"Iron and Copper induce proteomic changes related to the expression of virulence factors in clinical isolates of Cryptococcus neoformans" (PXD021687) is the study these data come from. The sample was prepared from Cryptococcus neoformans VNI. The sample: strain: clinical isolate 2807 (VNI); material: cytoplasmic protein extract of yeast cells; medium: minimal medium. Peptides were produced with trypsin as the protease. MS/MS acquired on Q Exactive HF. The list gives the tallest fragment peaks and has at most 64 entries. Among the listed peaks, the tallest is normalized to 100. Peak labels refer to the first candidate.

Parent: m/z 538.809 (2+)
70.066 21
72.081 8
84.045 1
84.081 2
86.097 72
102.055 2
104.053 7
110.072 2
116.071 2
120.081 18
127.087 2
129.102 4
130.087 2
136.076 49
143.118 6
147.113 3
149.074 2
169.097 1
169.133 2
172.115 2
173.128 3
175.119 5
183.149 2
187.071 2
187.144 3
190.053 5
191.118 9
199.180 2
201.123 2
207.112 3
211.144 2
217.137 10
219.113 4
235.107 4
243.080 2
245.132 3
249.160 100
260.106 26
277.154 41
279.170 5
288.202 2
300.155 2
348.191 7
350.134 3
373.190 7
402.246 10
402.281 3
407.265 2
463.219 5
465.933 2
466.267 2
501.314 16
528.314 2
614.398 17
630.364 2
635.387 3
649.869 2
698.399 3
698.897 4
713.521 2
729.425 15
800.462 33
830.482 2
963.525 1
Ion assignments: Imm-V at 72.081, Imm-L/I at 86.097, Imm-Y at 136.076, y(1) at 175.119, int(AD) at 187.071, int(YA-CO) at 207.112, int(YA) at 235.107, a(2) at 249.160, b(2) at 277.154, y(2) at 288.202, int(ADL) at 300.155, b(3) at 348.191, int(YAD) at 350.134, y(3) at 402.246, b(4) at 463.219, y(4) at 501.314, y(5) at 614.398, y(6) at 729.425, y(7) at 800.462, y(8) at 963.525
Sequence: LYADLVNLR
Probability: 99%
PTMs: none | Molecular formula: C49H81N13O14 | Matched intensity: 67% | Backbone bonds with an ion: 8 of 8 | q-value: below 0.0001 | From protein: Maltose O-acetyltransferase (CNAG_01489, J9W0V7) | Location: 67-75 | Stretches of unproven order: none